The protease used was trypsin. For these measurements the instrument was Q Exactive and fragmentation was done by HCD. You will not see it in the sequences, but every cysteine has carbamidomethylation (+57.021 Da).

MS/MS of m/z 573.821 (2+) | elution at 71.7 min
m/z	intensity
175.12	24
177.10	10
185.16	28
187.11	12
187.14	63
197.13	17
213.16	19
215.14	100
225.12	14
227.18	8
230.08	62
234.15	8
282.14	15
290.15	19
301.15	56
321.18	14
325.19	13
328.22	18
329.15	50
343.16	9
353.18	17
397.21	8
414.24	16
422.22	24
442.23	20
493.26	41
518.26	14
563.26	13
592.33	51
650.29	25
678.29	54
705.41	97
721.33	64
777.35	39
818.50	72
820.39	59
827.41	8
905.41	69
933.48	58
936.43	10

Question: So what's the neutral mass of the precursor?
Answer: That works out to 1145.627 Da: (m/z − 1.00728) × 2.

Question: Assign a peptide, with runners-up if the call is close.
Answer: GGDVILVATSSK, probability 99%

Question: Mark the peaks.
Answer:
| m/z | ion |
|---|---|
| 230.08 | b3 |
| 234.15 | y2 |
| 301.15 | a4 |
| 321.18 | y3 |
| 329.15 | b4 |
| 414.24 | a5 |
| 422.22 | y4 |
| 442.23 | b5 |
| 493.26 | y5 |
| 592.33 | y6 |
| 705.41 | y7 |
| 818.50 | y8 |
Looks chimeric with: EIGAVCIDDR, 2+, precursor 574.27. Ions: y1 175.12, y2 290.15, y4 518.26, y5 678.29, y6 777.35, y8 905.41